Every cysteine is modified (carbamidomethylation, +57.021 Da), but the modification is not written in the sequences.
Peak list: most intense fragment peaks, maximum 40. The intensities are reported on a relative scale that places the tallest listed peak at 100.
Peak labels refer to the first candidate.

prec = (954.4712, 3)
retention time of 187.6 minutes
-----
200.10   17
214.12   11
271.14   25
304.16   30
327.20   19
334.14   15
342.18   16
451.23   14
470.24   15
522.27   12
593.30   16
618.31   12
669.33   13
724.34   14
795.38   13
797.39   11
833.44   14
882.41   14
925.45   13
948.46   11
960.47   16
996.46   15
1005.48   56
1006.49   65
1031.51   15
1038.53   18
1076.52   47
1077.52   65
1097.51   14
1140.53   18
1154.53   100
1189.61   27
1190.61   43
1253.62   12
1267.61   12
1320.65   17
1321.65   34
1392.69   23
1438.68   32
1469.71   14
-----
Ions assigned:
1154.53	y11
1438.68	y14
304.16	y2
271.14	b3
1038.53	b10
200.10	b2
960.47	y19-NH3++
342.18	b4
593.30	y5
996.46	y9
470.24	b5
1097.51	y10
451.23	y3
882.41	y8
724.34	y6
669.33	b7
925.45	b9
795.38	y7
522.27	y4
1267.61	y12
1253.62	b12
948.46	precursor-H2O+++
797.39	b8
Best match: AQAAQAQQQLQSAVGNIGTNSAMAAFER
Confidence: very high, 99%
Other contenders: none
Mods: none; Elemental formula: C118H193N39O42S; Monoisotopic mass: 2860.3886 Da; Precursor error: +1.1 ppm; Explained intensity: 48%; Bond coverage: 21 of 27; Precursor neutral mass: 2860.392 Da; Order not shown by the fragments: A1-Q2, A6-Q7, Q11-S12, A13-V14, G15-N16, E27-R28
Further peaks fit a co-eluting peptide: YSTYAMLAGDTSILDER, 2+, precursor 953.45. Ions: y7 833.44, y9 1005.48, y10 1076.52, y11 1189.61, y12 1320.65

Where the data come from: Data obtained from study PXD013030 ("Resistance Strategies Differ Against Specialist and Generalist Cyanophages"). Recorded for this sample: organism: Synechococcus; treatment: cyanophage infection. The peptides result from digestion with trypsin. MS/MS on Q Exactive, fragmentation by HCD.